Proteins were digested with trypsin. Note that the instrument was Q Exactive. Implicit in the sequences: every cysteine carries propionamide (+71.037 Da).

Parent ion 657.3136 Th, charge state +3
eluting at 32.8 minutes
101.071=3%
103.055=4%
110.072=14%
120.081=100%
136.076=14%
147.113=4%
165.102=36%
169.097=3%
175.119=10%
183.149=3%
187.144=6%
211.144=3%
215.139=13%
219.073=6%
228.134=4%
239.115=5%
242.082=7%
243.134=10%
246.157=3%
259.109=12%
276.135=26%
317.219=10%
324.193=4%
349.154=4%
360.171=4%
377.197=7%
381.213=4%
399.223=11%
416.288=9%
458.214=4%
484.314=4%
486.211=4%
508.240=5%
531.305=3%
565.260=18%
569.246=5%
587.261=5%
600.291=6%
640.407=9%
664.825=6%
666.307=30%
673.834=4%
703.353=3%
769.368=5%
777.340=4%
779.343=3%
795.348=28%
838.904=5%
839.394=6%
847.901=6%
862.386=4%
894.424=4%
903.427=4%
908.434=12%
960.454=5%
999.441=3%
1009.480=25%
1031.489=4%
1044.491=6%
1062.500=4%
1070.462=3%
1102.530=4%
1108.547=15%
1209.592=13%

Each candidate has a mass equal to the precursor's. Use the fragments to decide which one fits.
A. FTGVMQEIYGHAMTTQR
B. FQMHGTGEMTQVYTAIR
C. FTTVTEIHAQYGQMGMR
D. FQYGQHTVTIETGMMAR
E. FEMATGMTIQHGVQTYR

Candidate D.

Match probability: 0.99
Ion assignments: 175.119 y1+, 246.157 y2+, 377.197 y3+, 508.240 y4+, 565.260 y5+, 666.307 y6+, 795.348 y7+, 908.434 y8+, 1009.480 y9+, 1108.547 y10+, 1209.592 y11+, 673.834 y12++, 847.901 y15++, 276.135 b2+, 862.386 b7+, 1062.500 b9+, 360.171 y3-NH3+, 777.340 y7-H2O+, 664.825 y12-H2O++, 838.904 y15-H2O++, 839.394 y15-NH3++, 903.427 y16-NH3++, 259.109 b2-NH3+, 1044.491 b9-H2O+, 187.144 int(TI-CO), 215.139 int(TI), 239.115 int(HT), 243.134 int(IE), 349.154 int(QYG), 486.211 int(YGQH), 101.071 immonium Q, 110.072 immonium H, 120.081 immonium F, 136.076 immonium Y